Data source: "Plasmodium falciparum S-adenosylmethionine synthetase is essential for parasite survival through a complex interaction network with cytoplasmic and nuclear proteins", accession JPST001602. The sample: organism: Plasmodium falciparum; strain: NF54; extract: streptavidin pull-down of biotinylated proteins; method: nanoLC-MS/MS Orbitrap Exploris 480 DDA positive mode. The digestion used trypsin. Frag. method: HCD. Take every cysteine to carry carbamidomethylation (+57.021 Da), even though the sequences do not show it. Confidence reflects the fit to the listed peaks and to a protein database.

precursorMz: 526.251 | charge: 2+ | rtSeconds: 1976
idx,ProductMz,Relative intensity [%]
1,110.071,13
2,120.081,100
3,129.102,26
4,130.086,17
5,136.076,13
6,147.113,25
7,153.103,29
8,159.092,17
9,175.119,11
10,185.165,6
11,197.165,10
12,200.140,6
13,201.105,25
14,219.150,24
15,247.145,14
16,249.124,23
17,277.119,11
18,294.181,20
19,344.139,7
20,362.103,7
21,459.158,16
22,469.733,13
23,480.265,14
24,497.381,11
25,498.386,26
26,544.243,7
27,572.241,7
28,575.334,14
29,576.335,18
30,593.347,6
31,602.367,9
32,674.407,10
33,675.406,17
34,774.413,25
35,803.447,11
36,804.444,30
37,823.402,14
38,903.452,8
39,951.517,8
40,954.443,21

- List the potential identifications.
  PMDDIWFK
Posterior probability: 0.99

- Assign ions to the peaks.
  147.113 -> y1; 294.181 -> y2; 480.265 -> y3; 593.347 -> y4; 823.402 -> y6; 954.443 -> y7; 459.158 -> b4; 572.241 -> b5; 129.102 -> y1-H2O; 130.086 -> y1-NH3; 575.334 -> y4-H2O; 201.105 -> a2; 544.243 -> a5; 362.103 -> int. MDD; 120.081 -> Imm-F; 159.092 -> Imm-W

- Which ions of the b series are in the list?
  b4 and b5.

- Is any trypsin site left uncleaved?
  No.

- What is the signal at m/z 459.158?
  m/z 459.158 corresponds to b4, i.e. the first 4 residues (PMDD), charge 1+.